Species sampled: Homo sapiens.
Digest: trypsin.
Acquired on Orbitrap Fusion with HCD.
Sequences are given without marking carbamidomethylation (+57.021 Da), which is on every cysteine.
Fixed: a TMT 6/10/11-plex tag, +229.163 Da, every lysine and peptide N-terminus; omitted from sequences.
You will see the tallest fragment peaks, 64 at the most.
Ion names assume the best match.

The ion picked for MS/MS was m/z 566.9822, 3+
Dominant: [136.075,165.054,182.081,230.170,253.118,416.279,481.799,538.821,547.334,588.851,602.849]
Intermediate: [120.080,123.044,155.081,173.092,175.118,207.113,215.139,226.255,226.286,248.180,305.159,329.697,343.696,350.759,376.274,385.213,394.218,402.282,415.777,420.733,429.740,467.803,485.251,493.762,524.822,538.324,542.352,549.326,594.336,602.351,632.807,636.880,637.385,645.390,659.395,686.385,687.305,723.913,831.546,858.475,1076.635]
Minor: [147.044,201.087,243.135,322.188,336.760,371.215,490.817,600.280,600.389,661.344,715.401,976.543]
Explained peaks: 182.081 (y1 +Y); 253.118 (y2 +A); 350.759 (b2++ +KL); 831.546 (b3 +M); 416.279 (b3++); 481.799 (b4++ +M); 1076.635 (b5 +N); 538.821 (b5++); 602.849 (b6++ +Q); 659.395 (b7++ +L); 723.913 (b8++ +E); 594.336 (b6-NH3++); 715.401 (b8-NH3++); 173.092 (EA-CO internal); 201.087 (EA internal); 215.139 (LE-CO internal); 243.135 (LE internal); 136.075 (Imm-Y); 230.170 (cleaved tag)
Top hit: KLMMNQLEAY
P(correct): 99%
Runners-up: nothing close
Monoisotopic mass: 1697.9250 Da; Precursor error: -0.2 ppm; Matched intensity: 53%; Bond coverage: 8 of 9; Protein: Mitochondrial ornithine transporter 1 (SLC25A15, Q9Y619); Residues: 292-301; Taxon: Homo sapiens